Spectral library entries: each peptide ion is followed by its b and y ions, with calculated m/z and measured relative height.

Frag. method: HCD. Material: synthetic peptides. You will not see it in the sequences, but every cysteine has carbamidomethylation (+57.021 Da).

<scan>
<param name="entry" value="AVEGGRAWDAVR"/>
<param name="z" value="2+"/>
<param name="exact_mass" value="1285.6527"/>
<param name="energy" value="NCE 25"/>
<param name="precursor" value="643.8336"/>
<productMz>171.113 175.119 274.187 345.224 460.251 471.725 494.260 507.244 556.778 558.781 570.299 641.337 646.331 717.368 827.416 942.443 1013.480 1112.548</productMz>
<height>7.0 28.0 2.0 100.0 3.0 1.0 42.0 3.0 1.0 3.0 4.0 1.0 4.0 7.0 3.0 82.0 8.0 18.0</height>
<label>"b2" "y1" "y2" "y3" "y4" "b9++" "y9++" "b10++" "b11++" "y10++" "b6" "b7" "y5" "y6" "b8" "b9" "b10" "b11"</label>
</scan>

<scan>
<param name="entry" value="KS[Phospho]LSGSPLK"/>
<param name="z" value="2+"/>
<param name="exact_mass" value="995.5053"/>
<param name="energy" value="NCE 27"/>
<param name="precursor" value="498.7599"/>
<productMz>147.113 260.197 296.101 357.250 444.282 501.303 588.335 640.270 701.419 850.407 868.418</productMz>
<height>100.0 14.0 14.0 56.0 6.0 22.0 46.0 28.0 72.0 24.0 46.0</height>
<label>"y1" "y2" "b2" "y3" "y4" "y5" "y6" "b6" "y7" "b8" "y8"</label>
</scan>

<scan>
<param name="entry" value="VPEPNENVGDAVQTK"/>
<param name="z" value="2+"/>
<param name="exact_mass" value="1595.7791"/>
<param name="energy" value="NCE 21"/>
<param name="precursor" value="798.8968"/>
<productMz>147.113 197.128 248.160 326.171 376.219 546.325 636.315 666.309 700.836 718.373 749.363 780.352 879.421 931.484 1051.469 1122.506 1221.575 1271.623 1349.633 1400.665 1450.681</productMz>
<height>7.0 12.0 19.0 39.0 22.0 37.0 71.0 7.0 25.0 19.0 100.0 5.0 10.0 13.0 29.0 9.0 19.0 46.0 14.0 12.0 8.0</height>
<label>"y1" "b2" "y2" "b3" "y3" "y5" "y12++" "b6" "y13++" "y7" "y14++" "b7" "b8" "y9" "b10" "b11" "b12" "y12" "b13" "y13" "b14"</label>
</scan>

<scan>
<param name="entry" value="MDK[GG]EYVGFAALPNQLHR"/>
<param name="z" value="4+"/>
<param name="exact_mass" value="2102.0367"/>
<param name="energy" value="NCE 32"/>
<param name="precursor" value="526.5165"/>
<productMz>175.119 247.075 312.178 334.185 382.712 391.163 425.262 439.254 469.208 474.772 489.213 510.291 553.320 583.825 612.336 618.255 667.363 764.416 781.319 877.500 880.387 937.408 948.537 1019.574</productMz>
<height>9.0 4.0 8.0 2.0 69.0 1.0 7.0 15.0 1.0 8.0 3.0 13.0 6.0 3.0 6.0 6.0 11.0 100.0 15.0 9.0 2.0 4.0 6.0 3.0</height>
<label>"y1" "b2" "y2" "y5++" "y6++" "b5++" "y3" "y7++" "b7++" "y8++" "b3" "y9++" "y4" "y10++" "y11++" "b4" "y5" "y6" "b5" "y7" "b6" "b7" "y8" "y9"</label>
</scan>

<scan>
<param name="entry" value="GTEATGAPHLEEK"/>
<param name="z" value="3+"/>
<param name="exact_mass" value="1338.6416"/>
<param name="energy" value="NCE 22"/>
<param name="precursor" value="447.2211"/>
<productMz>147.113 159.076 276.155 288.119 328.174 359.156 376.701 405.198 440.730 460.204 491.254 518.282 526.772 591.293 752.394 823.431 880.452 981.500</productMz>
<height>3.7 43.9 11.0 9.8 4.9 7.3 26.8 2.4 52.4 2.4 86.6 8.5 100.0 89.0 40.2 2.4 11.0 6.1</height>
<label>"y1" "b2" "y2" "b3" "y5++" "b4" "y6++" "y3" "y8++" "b5" "y9++" "y4" "y10++" "y11++" "y6" "y7" "y8" "y9"</label>
</scan>

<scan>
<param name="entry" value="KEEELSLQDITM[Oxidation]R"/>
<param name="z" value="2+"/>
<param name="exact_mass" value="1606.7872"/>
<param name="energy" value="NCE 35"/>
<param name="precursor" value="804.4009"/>
<productMz>175.119 258.145 322.154 387.187 423.202 516.230 536.286 593.304 611.311 629.314 651.313 716.346 717.345 779.372 829.430 892.456 957.489 979.488 1072.516 1092.572 1185.600 1221.614 1286.647 1350.657 1479.700</productMz>
<height>66.7 61.1 11.1 44.5 38.9 38.9 63.9 8.3 22.2 50.0 41.7 38.9 2.8 50.0 41.7 36.1 11.1 100.0 25.0 38.9 5.6 19.4 100.0 19.4 5.6</height>
<label>"y1" "b2" "y2" "b3" "y3" "b4" "y4" "b10++" "y10++" "b5" "y5" "b6" "b12++" "y6" "b7" "y7" "b8" "y8" "b9" "y9" "b10" "y10" "b11" "y11" "y12"</label>
</scan>

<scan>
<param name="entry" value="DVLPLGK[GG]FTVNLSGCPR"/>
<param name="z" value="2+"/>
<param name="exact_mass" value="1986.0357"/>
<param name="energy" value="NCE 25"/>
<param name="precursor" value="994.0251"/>
<productMz>215.103 272.172 328.187 425.239 489.224 576.256 689.340 803.383 830.435 837.483 858.443 886.977 902.451 1003.499 1150.567 1392.705 1449.727 1659.864</productMz>
<height>10.0 4.0 6.0 4.0 4.0 5.0 3.0 8.0 100.0 4.0 3.0 17.0 5.0 7.0 12.0 4.0 7.0 8.0</height>
<label>"b2" "y2" "b3" "b4" "y4" "y5" "y6" "y7" "y14++" "b7" "b15++" "y15++" "y8" "y9" "y10" "y11" "y12" "y14"</label>
</scan>

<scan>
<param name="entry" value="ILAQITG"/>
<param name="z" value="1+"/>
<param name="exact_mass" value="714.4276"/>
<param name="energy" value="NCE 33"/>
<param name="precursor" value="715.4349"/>
<productMz>177.087 227.175 290.171 298.213 418.230 426.271 539.355</productMz>
<height>15.3 100.0 10.2 35.7 7.1 94.9 17.3</height>
<label>"y2" "b2" "y3" "b3" "y4" "b4" "b5"</label>
</scan>

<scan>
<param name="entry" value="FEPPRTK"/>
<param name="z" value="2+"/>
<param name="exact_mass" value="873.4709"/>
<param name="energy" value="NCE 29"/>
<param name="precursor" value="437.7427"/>
<productMz>277.118 299.687 404.262 501.314 598.367 727.410</productMz>
<height>19.0 73.0 2.0 19.0 100.0 2.0</height>
<label>"b2" "y5++" "y3" "y4" "y5" "y6"</label>
</scan>

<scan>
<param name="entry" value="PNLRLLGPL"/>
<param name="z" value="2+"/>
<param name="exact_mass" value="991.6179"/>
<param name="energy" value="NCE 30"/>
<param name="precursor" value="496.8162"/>
<productMz>212.103 229.155 286.176 431.269 481.288 594.372 668.445 707.456 764.478 781.529 895.572</productMz>
<height>27.0 100.0 77.0 17.0 15.0 13.0 24.0 82.0 91.0 48.0 66.0</height>
<label>"b2" "y2" "y3" "b8++" "b4" "b5" "y6" "b6" "b7" "y7" "y8"</label>
</scan>

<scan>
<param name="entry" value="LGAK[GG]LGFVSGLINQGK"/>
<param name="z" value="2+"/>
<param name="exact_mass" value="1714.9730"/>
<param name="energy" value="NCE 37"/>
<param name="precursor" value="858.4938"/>
<productMz>147.113 171.113 204.134 242.150 332.193 446.236 484.288 559.320 597.372 729.425 816.457 915.526 1119.616 1232.700</productMz>
<height>29.0 36.0 39.0 22.0 34.0 100.0 80.0 41.0 29.0 24.0 64.0 35.0 59.0 32.0</height>
<label>"y1" "b2" "y2" "b3" "y3" "y4" "b4" "y5" "b5" "y7" "y8" "y9" "y11" "y12"</label>
</scan>

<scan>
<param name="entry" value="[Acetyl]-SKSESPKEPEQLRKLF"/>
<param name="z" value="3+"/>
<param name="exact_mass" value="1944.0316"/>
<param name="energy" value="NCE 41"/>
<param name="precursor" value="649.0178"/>
<productMz>166.086 258.145 279.170 345.177 393.703 407.265 467.279 474.219 515.806 561.251 563.366 644.375 658.304 676.450 692.901 736.417 804.509 933.552 1030.604 1159.647 1287.742 1384.795 1471.827</productMz>
<height>10.0 12.0 2.0 12.0 1.0 6.0 1.0 4.0 10.0 5.0 11.0 1.0 13.0 14.0 3.0 3.0 24.0 17.0 100.0 16.0 6.0 4.0 1.0</height>
<label>"y1" "b2" "y2" "b3" "b7++" "y3" "y7++" "b4" "y8++" "b5" "y4" "y10++" "b6" "y5" "y11++" "y12++" "y6" "y7" "y8" "y9" "y10" "y11" "y12"</label>
</scan>

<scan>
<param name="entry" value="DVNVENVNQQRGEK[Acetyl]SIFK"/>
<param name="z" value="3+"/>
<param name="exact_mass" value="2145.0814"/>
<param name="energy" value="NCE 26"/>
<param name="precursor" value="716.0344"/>
<productMz>147.113 215.103 294.181 329.146 428.214 494.297 503.788 557.257 567.817 631.846 664.403 688.868 738.402 770.368 795.423 859.945 909.479 966.500</productMz>
<height>2.0 18.0 5.0 30.0 8.0 1.0 2.0 2.0 2.0 3.0 2.0 18.0 9.0 1.0 33.0 100.0 30.0 50.0</height>
<label>"y1" "b2" "y2" "b3" "b4" "y4" "y8++" "b5" "y9++" "y10++" "y5" "y11++" "y12++" "b7" "y13++" "y14++" "y15++" "y16++"</label>
</scan>